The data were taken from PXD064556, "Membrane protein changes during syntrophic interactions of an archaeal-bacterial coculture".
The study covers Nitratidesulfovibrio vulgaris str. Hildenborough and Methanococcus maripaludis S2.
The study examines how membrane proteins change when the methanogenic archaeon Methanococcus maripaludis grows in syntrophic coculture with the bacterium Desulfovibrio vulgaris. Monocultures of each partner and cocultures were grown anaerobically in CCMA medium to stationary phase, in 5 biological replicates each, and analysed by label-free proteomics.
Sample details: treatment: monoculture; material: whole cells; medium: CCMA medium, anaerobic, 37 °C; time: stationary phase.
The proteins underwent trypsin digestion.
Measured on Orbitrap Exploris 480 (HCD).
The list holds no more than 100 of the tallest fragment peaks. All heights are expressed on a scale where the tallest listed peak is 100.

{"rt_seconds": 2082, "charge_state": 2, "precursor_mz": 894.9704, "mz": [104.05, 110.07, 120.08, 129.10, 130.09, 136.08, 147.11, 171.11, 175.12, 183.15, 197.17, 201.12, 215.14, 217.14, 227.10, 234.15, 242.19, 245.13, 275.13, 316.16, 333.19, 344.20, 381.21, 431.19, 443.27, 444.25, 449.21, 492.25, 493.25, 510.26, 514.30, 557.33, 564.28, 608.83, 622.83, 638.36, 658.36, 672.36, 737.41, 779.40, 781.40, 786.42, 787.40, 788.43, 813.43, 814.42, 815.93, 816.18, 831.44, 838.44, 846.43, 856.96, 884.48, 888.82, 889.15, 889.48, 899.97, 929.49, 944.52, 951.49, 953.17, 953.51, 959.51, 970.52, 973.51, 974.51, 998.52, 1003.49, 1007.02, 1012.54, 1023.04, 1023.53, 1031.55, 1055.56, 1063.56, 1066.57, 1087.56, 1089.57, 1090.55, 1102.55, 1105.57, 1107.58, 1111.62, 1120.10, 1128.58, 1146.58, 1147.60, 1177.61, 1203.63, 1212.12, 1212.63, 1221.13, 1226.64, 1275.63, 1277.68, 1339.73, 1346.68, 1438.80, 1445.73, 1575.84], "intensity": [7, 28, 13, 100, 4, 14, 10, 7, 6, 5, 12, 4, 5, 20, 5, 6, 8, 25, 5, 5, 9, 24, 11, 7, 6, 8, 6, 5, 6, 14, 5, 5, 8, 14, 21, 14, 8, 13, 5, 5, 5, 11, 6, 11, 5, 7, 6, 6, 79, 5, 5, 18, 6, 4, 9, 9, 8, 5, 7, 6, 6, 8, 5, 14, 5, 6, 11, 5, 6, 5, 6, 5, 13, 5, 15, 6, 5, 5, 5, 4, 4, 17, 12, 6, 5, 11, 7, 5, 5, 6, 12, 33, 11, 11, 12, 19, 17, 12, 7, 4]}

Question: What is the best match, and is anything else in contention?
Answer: MIVVAEDSIPGIANTMK (secure)

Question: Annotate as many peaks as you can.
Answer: y1-H2O+ (129.10); y8+ (831.44); b2+ (245.13); b3+ (344.20); a2+ (217.14); y13+ (1346.68); y10+ (1031.55); y11+ (1146.58); y12+ (1275.63); y1+ (147.11); y5+ (564.28); immonium M (104.05); y14+ (1445.73); y8-NH3+ (814.42); y9+ (944.52); b4+ (443.27); y4+ (493.25); b10+ (1055.56); y8-H2O+ (813.43); b5+ (514.30); y11-H2O+ (1128.58); y1-NH3+ (130.09)
Further peaks fit a co-eluting peptide: KISDILNADHHVIDINFVKEFSK [z=3] - y2+ (234.15); b2+ (242.19); y3+ (381.21); b4+ (444.25); y4+ (510.26); b5+ (557.33); y5+ (638.36); b9+ (970.52); b10+ (1107.58); y9+ (1111.62); y10+ (1226.64); y11+ (1339.73); y12+ (1438.80)